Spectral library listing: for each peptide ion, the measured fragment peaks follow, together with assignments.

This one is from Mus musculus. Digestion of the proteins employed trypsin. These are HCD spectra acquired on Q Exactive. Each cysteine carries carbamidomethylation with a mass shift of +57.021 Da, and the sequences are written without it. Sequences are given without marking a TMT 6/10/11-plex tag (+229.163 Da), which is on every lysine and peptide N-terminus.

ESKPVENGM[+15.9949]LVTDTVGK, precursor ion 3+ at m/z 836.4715
169.134(35) [PV-CO internal] | 175.156(40) | 176.160(71) | 185.165(31) | 186.153(40) | 188.160(82) | 197.129(31) [PV internal] | 201.124(35) [VT internal] | 217.082(32) [TD internal] | 230.171(813) [cleaved tag]
248.182(29) | 273.212(47) | 275.172(27) | 300.119(32) | 301.244(36) | 313.244(39) | 331.218(91) [a1] | 358.229(29) | 359.213(181) [b1] | 376.276(241) [y1]
388.258(160) | 402.256(208) [b3(2+)] | 416.263(28) | 418.250(35) [a2] | 432.295(30) | 433.298(999) [y2] | 445.297(43) [SK internal] | 446.246(62) [b2] | 450.783(65) [b4(2+)] | 463.271(40)
486.319(224) | 500.316(183) [b5(2+)] | 532.367(297) [y3] | 550.840(82) | 564.838(274) [b6(2+)] | 573.350(42) | 586.340(57) | 589.387(44) | 594.338(113) | 607.862(88)
621.859(250) [b7(2+)] | 630.364(33) | 633.414(623) [y4] | 636.372(64) | 647.380(33) | 648.387(37) | 649.872(44) | 650.370(704) [b8(2+)] | 660.386(27) | 669.377(60)
671.381(29) | 677.891(171) | 682.881(36) | 683.379(82) | 691.388(34) | 691.888(750) | 715.380(33) [b9-NH3(2+)] | 721.421(34) | 723.385(32) | 723.886(301) [b9(2+)]
726.426(34) | 730.427(26) [y5-H2O] | 734.432(143) | 739.919(63) | 742.430(26) | 742.927(28) | 743.432(44) | 748.435(528) [y5] | 766.430(47) | 775.511(47) [a3]
780.431(101) [b10(2+)] | 783.967(62) | 797.965(150) | 801.464(45) | 803.506(139) [b3] | 809.134(34) | 809.469(68) | 815.139(121) [p-CH4SO(3+)] | 815.472(226) [p-CH4SO(3+) 13C] | 816.465(49)
828.453(29) | 829.960(36) [b11(2+)] | 831.476(62) [y6-H2O] | 848.487(40) | 849.489(620) [y6] | 897.494(56) | 906.001(105) | 939.003(29) | 947.520(31) | 948.019(46)
948.558(205) [y7] | 956.526(29) | 999.619(31) [b5] | 1061.644(67) [y8] | 1128.662(31) [b6] | 1135.135(40) | 1143.638(68) | 1299.731(34) [b8] | 1315.736(31) [y11-CH4SO] | 1382.770(30) [b9-CH4SO]
Match confidence: 0.99

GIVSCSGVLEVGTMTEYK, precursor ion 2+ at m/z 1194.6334
120.817(39) | 125.989(43) | 136.532(38) | 173.149(52) | 188.160(97) | 211.144(38) | 212.137(42) | 224.974(41) | 230.170(999) [cleaved tag] | 248.822(44)
259.197(186) [a1] | 280.705(38) | 287.192(435) [b1] | 325.682(39) | 357.109(43) | 372.280(361) [a2] | 376.275(519) [y1] | 398.060(38) | 400.275(513) [b2] | 462.039(42)
472.967(47) | 486.246(41) | 488.200(43) | 499.344(328) [b3] | 530.312(98) | 539.339(380) [y2] | 544.416(48) | 553.097(50) | 586.377(132) [b4] | 649.029(41)
668.386(47) [y3] | 696.704(50) | 766.123(46) | 769.430(59) [y4] | 833.436(55) [b6] | 890.456(77) [b7] | 987.500(54) | 989.532(67) [b8] | 1058.536(63) [y7] | 1102.617(61) [b9]
1111.815(43) | 1363.680(49) | 1487.945(51) | 1578.244(64)
Match confidence: 0.99

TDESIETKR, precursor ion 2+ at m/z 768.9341
110.071(19) | 113.163(14) | 142.086(57) | 144.102(73) | 156.123(25) | 157.133(16) | 158.117(544) | 158.136(24) | 170.117(21) | 172.133(31)
173.149(17) | 175.119(126) [y1] | 175.156(31) | 176.160(50) | 184.133(62) | 186.076(84) | 188.128(230) | 188.160(23) | 200.128(41) | 202.144(54)
206.102(52) | 206.139(27) | 218.139(429) | 230.170(324) [cleaved tag] | 244.154(67) | 248.181(25) | 262.165(999) | 274.165(17) | 302.196(75) | 303.223(32) [a1]
313.209(27) | 313.243(18) | 320.225(18) | 331.218(115) [b1] | 333.202(14) | 345.238(21) | 347.217(19) | 375.248(190) | 376.275(114) | 377.192(23)
389.228(16) | 414.223(22) | 431.275(27) | 446.245(234) [b2] | 466.312(23) | 466.408(15) | 476.339(15) | 480.238(22) | 481.796(28) [y6(2+)] | 487.308(28)
498.248(62) | 513.360(15) | 534.339(20) | 537.812(20) | 545.362(19) | 546.315(76) [y7(2+)] | 546.818(82) [y7(2+) 13C] | 554.276(30) | 562.372(117) | 563.372(314)
564.312(130) | 572.285(343) | 575.288(103) [b3] | 576.285(17) | 622.865(23) | 632.834(53) | 633.424(70) [y3] | 637.407(28) | 641.841(129) | 650.026(14)
662.318(67) [b4] | 673.837(20) | 682.379(25) | 689.869(15) | 690.379(25) | 690.880(152) | 703.403(18) | 703.904(19) | 725.350(17) | 735.057(17)
738.920(105) | 739.417(105) | 746.921(57) | 759.931(119) [p-H2O(2+)] | 760.426(123) [p-NH3(2+)] | 875.545(19) [y5] | 904.445(70) [b6] | 918.474(15) | 962.577(57) [y6] | 1074.615(17)
1091.623(78) [y7] | 1215.295(17) | 1320.708(26) | 1361.718(21) | 1362.708(29) | 1378.750(44) | 1379.739(98) | 1380.747(115) | 1381.749(129) | 1574.118(18)
Match confidence: 0.99

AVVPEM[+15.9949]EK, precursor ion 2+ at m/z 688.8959
102.055(14) [E immonium] | 110.072(62) | 116.071(12) | 120.081(15) | 136.075(33) | 142.086(42) | 144.102(18) | 158.092(14) | 158.117(61) | 173.150(44)
175.119(64) | 175.156(13) | 176.159(51) | 186.153(45) | 187.071(11) | 188.128(32) | 188.160(81) | 195.076(11) | 199.108(42) [PE-CO internal] | 200.128(12)
227.102(43) [PE internal] | 229.166(25) | 230.170(919) [cleaved tag] | 230.182(11) | 248.181(18) | 263.106(13) | 273.212(241) [a1] | 301.176(265) | 301.207(685) [b1] | 301.243(39)
310.139(11) | 313.244(32) | 357.188(36) | 358.228(10) | 372.281(239) [a2] | 374.136(11) [PEM[+15.9949] internal] | 375.248(12) | 376.275(281) [y1] | 399.292(34) | 400.255(20)
400.275(999) [b2] | 407.728(31) | 418.254(14) | 424.279(14) | 439.182(15) | 471.349(195) [a3] | 487.308(42) [y2-H2O] | 489.360(11) | 499.344(702) [b3] | 505.318(79) [y2]
552.823(11) | 576.359(11) | 577.869(10) | 588.355(245) [y3-CH4SO] | 613.376(17) | 613.879(136) | 614.380(150) | 626.335(10) | 629.410(33) | 647.422(251)
647.893(11) | 648.389(12) | 651.306(10) | 652.357(18) [y3] | 656.325(17) | 656.897(609) [p-CH4SO(2+)] | 657.328(30) | 659.333(44) | 667.407(17) | 680.396(31)
681.382(14) | 681.883(18) | 699.389(13) | 717.397(47) [y4-CH4SO] | 725.438(52) [b5] | 728.412(14) | 730.429(13) | 737.365(14) | 813.449(15) | 814.450(700) [y5-CH4SO]
878.449(105) [y5] | 913.517(135) [y6-CH4SO] | 937.520(34) [b7-CH4SO] | 1012.588(77) [y7-CH4SO] | 1083.624(16) | 1154.659(17) | 1155.659(65) | 1156.664(71) | 1157.664(83)
Match confidence: 0.99